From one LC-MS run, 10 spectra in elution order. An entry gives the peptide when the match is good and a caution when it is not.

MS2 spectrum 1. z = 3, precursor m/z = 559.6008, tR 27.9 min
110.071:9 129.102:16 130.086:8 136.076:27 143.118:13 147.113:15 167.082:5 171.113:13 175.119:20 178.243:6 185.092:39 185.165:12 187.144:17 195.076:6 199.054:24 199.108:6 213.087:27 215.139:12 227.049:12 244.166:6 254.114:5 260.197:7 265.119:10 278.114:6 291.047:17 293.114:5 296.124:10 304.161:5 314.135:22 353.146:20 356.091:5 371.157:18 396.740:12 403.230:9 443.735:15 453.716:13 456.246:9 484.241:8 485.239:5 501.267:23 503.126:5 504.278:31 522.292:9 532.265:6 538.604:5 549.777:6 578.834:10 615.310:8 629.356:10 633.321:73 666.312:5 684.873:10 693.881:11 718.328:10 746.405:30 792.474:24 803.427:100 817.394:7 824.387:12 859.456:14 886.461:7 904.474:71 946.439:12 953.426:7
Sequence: C[Pyro-carbamidomethyl]M[Oxidation]ETINHPNAHLIK
Confidence: 90%
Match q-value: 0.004 | Neutral mass: 1675.781 Da
Assigned peaks:
mz,ion
110.071,immonium H
129.102,y1-H2O
130.086,y1-NH3
147.113,y1
187.144,y3++
227.049,b2-CH4SO
260.197,y2
291.047,b2
356.091,b3-CH4SO
396.740,y7++
503.126,b4-H2O
522.292,y9++
578.834,y10++
629.356,y11++
684.873,y12-H2O++
693.881,y12++
792.474,y7

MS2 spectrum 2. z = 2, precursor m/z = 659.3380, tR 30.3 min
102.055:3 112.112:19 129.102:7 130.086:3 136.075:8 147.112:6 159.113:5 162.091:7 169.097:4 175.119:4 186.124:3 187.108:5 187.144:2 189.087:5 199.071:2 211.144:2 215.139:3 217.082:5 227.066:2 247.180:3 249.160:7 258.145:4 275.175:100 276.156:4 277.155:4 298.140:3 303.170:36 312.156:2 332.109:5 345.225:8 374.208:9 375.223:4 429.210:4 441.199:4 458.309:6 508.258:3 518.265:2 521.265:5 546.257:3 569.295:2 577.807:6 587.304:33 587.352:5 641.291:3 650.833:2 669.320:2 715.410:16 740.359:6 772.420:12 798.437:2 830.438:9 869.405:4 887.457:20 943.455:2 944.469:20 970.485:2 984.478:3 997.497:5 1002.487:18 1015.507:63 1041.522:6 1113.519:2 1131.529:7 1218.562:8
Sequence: [Delta:H(2)C(2)]-YLAGDGKPDVEK
Confidence: 30%
Alternative assignments: something unlisted (70%)
Neutral mass: 1316.661 Da
Assigned peaks:
mz,ion
102.055,immonium E
129.102,y1-H2O
130.086,y1-NH3
136.075,immonium Y
147.112,y1
162.091,a1
186.124,int GK
258.145,y2-H2O
275.175,a2
276.156,y2
303.170,b2
312.156,int PDV
374.208,b3
375.223,y3
441.199,int PDVE
508.258,y10++
518.265,a5
546.257,b5
569.295,y5-H2O
587.304,y5
772.420,y7
943.455,b9
944.469,y9
997.497,y10-H2O
1015.507,y10

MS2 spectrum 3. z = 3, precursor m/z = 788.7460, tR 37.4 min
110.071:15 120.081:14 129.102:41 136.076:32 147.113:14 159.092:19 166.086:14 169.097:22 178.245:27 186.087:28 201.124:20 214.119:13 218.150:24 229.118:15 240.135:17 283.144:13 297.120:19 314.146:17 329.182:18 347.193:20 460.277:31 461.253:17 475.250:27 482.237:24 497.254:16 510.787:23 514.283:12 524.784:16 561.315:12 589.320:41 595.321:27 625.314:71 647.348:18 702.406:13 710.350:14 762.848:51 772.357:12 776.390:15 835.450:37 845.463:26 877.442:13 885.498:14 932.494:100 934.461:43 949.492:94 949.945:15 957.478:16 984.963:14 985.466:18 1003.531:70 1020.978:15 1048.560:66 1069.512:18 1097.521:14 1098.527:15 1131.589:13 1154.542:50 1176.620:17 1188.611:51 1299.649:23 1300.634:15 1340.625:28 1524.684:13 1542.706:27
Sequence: no confident match
Neutral mass: 2363.216 Da

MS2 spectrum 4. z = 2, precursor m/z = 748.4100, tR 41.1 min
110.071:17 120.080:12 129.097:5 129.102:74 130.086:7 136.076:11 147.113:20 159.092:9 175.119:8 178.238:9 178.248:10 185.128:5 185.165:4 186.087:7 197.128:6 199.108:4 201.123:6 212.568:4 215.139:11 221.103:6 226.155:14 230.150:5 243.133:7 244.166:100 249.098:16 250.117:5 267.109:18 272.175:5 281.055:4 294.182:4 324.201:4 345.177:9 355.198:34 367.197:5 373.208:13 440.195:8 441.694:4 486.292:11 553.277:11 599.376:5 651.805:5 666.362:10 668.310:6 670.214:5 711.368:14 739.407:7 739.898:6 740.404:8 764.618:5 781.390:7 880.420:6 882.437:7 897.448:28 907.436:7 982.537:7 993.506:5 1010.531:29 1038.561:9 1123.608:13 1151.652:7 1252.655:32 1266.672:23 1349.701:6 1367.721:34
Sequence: KTDID[Dehydrated]GVWIIEPK
Confidence: 85%
Alternative assignments: something unlisted (15%)
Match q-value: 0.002 | Neutral mass: 1494.805 Da
Assigned peaks:
mz,ion
129.102,y1-H2O
130.086,y1-NH3
147.113,y1
159.092,immonium W
215.139,int IE-CO
226.155,y2-H2O
230.150,b2
243.133,int IE
244.166,y2
345.177,b3
355.198,y3-H2O
367.197,int ID[Dehydrated]GV
373.208,y3
440.195,int D[Dehydrated]GVW
486.292,y4
599.376,y5
711.368,b7
739.407,parent-H2O++
739.898,parent-NH3++
740.404,parent-NH3++ iso1
880.420,b8-NH3
897.448,b8
982.537,a9
993.506,b9-NH3
1010.531,b9
1038.561,y9
1123.608,b10
1151.652,y10
1252.655,b11
1266.672,y11
1349.701,b12
1367.721,y12

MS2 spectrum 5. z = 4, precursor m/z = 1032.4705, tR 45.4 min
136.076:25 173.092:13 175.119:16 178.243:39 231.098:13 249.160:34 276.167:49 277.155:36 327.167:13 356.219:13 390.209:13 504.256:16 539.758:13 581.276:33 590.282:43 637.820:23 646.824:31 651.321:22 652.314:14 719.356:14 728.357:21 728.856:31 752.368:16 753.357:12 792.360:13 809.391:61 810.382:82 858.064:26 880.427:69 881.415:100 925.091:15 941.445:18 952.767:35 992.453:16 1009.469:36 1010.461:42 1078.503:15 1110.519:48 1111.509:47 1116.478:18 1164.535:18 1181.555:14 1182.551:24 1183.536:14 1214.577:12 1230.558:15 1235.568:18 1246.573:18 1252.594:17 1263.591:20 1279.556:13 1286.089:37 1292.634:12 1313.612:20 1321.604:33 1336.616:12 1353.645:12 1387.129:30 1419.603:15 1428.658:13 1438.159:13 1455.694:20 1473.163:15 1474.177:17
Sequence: IYIANHGGDHTIYPDC[Carbamidomethyl]RPDFIDAMTAATEAGTFNNTR at M+1
Confidence: 70%
Alternative assignments: something unlisted (30%)
Neutral mass: 4125.853 Da (M+1 peak)
Assigned peaks:
mz,ion
136.076,immonium Y
173.092,int TA
175.119,y1
231.098,int TE
249.160,a2
276.167,y2
277.155,b2
390.209,y3
504.256,y4
539.758,b10++
581.276,b11-H2O++
590.282,b11++
637.820,b12-H2O++
646.824,b12++
651.321,y5
719.356,b13-H2O++
728.357,b13++
728.856,b13++ iso1
752.368,y6
792.360,y7-NH3
809.391,y7
880.427,y8
881.415,b23+++
925.091,b24+++
941.445,b9
992.453,b17++
1009.469,y9
1078.503,b10
1110.519,y10
1164.535,y11-NH3
1181.555,y11
1182.551,y11 iso1
1235.568,y12-NH3
1252.594,y12
1286.089,b22++
1292.634,b12
1321.604,b23++
1336.616,y13-NH3
1353.645,y13
1387.129,b24++
1428.658,b25-H2O++
1455.694,b13
1473.163,b26++
1474.177,y26++

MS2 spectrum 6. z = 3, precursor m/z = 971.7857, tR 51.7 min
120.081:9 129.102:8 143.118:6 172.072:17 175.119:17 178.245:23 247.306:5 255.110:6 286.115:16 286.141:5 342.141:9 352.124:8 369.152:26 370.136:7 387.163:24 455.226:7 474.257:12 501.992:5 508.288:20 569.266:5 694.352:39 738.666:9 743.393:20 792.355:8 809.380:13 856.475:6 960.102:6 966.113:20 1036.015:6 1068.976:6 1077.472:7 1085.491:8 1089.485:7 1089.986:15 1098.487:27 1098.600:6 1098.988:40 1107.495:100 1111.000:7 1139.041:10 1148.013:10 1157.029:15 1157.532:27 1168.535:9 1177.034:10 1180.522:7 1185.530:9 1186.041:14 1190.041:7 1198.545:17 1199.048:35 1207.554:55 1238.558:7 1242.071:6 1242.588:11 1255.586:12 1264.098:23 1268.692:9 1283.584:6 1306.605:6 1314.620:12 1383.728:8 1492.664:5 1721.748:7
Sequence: NGNTITVPAGQYILYGQFEDGEYGIR and a potassium ion in place of a proton (+37.956 Da), position not fixed by the fragments
Confidence: 40%
Alternative assignments: something unlisted (60%)
Neutral mass: 2912.335 Da
Assigned peaks:
mz,ion
120.081,immonium F
172.072,b2
175.119,y1
286.115,b3
369.152,b4-H2O
370.136,b4-NH3
387.163,b4
508.288,y4
694.352,y6
792.355,y7-NH3
809.380,y7
966.113,parent-NH3+++
1098.487,y19-H2O++
1098.988,y19-NH3++
1107.495,y19++
1157.029,y20++
1157.532,y20++ iso1
1198.545,y21-H2O++
1199.048,y21-NH3++
1207.554,y21++
1255.586,y22-NH3++
1264.098,y22++
1314.620,y23++

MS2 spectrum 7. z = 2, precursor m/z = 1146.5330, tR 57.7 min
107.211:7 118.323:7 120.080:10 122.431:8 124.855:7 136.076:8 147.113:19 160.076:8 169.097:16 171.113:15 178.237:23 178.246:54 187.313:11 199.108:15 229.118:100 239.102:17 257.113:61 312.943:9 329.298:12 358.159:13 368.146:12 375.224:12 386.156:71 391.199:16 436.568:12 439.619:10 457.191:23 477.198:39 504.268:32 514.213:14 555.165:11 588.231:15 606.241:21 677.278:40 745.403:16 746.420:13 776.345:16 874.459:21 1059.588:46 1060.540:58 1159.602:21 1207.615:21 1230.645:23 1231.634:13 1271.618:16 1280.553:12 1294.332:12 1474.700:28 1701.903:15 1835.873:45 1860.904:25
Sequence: [Acetyl]-DVEAPTYDEAVWEQIEEVK
Confidence: 75%
Alternative assignments: something unlisted (25%)
Neutral mass: 2291.051 Da
Assigned peaks:
mz,ion
136.076,immonium Y
147.113,y1
169.097,int AP
171.113,int AV
199.108,int PT
229.118,a2
239.102,b2-H2O
257.113,b2
358.159,a3
368.146,b3-H2O
375.224,y3
386.156,b3
457.191,b4
477.198,int PTYD
504.268,y4
606.241,int PTYDE
677.278,int PTYDEA
745.403,y6
874.459,y7
1060.540,y8
1159.602,y9
1230.645,y10
1474.700,y12
1835.873,y15

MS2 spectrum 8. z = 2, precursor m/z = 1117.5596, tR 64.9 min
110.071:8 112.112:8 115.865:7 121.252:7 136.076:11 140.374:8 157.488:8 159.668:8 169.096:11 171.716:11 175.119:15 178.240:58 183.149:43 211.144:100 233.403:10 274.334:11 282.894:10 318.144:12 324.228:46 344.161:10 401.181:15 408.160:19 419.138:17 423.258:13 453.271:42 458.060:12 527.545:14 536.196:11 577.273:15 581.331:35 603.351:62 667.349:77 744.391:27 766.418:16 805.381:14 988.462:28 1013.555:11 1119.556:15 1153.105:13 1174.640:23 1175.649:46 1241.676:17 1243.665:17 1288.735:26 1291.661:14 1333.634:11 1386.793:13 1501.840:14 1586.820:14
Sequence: [Delta:H(2)C(2)]-IALEQYEDVAYFVPM[Oxidation]YLK
Confidence: 85%
Alternative assignments: something unlisted (15%)
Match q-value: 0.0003 | Neutral mass: 2233.105 Da
Assigned peaks:
mz,ion
112.112,a1
136.076,immonium Y
183.149,a2
211.144,b2
324.228,b3
408.160,int PM[Oxidation]Y
423.258,y3
453.271,b4
536.196,int QYED
581.331,b5
603.351,y5-CH4SO
667.349,y5
744.391,b6
766.418,y6
988.462,b8

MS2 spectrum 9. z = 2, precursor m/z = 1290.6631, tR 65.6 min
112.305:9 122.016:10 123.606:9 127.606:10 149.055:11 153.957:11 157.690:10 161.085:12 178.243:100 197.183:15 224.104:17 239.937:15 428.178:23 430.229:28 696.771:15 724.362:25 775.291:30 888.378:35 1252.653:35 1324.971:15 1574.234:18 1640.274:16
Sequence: [Acetyl]-AQADMTDLLLTIPNIANVDVPEGK
Confidence: 40%
Alternative assignments: something unlisted (60%)
Neutral mass: 2579.312 Da
Assigned peaks:
mz,ion
224.104,b2-H2O
428.178,b4
430.229,y4
775.291,b7
888.378,b8
1252.653,y12

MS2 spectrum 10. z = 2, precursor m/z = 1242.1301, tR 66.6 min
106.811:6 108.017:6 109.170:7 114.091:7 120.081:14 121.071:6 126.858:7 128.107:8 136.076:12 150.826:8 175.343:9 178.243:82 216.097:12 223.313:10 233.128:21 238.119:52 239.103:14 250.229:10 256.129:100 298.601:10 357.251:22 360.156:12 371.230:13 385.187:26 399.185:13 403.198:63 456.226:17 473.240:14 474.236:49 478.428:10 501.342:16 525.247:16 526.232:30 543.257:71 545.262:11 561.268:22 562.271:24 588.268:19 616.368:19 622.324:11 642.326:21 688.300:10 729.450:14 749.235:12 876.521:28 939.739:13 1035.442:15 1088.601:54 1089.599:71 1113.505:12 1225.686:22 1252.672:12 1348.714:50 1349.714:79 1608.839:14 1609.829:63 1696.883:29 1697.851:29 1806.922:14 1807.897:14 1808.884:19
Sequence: [Acetyl]-VNFASVQSPYPYPDFLDLQLK
Confidence: 85%
Alternative assignments: something unlisted (15%)
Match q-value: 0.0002 | From protein: DNA-directed RNA polymerase subunit beta (rpoB, A0A2D3LHQ5) | Residues: 9-29 | Neutral mass: 2482.246 Da
Assigned peaks:
mz,ion
114.091,a1
120.081,immonium F
136.076,immonium Y
216.097,int QS
238.119,b2-H2O
239.103,b2-NH3
256.129,b2
360.156,int PDF
371.230,y3-NH3
385.187,b3-H2O
403.198,b3
456.226,b4-H2O
473.240,int PDFL
474.236,b4
501.342,y4
543.257,b5-H2O
561.268,b5
588.268,int PDFLD
616.368,y5
642.326,b6-H2O
729.450,y6
876.521,y7
1088.601,y9
1089.599,y9 iso1
1348.714,y11
1349.714,y11 iso1
1608.839,y13

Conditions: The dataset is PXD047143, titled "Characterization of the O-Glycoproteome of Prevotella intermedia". The sample under study is from Prevotella intermedia ATCC 25611 = DSM 20706. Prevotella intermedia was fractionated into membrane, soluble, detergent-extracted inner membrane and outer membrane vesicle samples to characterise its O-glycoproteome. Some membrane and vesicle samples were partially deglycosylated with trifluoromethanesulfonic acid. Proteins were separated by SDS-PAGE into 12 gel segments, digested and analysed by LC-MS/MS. Sample details: strain: ATCC 25611. The digestion used trypsin. Acquired on Orbitrap Fusion Lumos with HCD.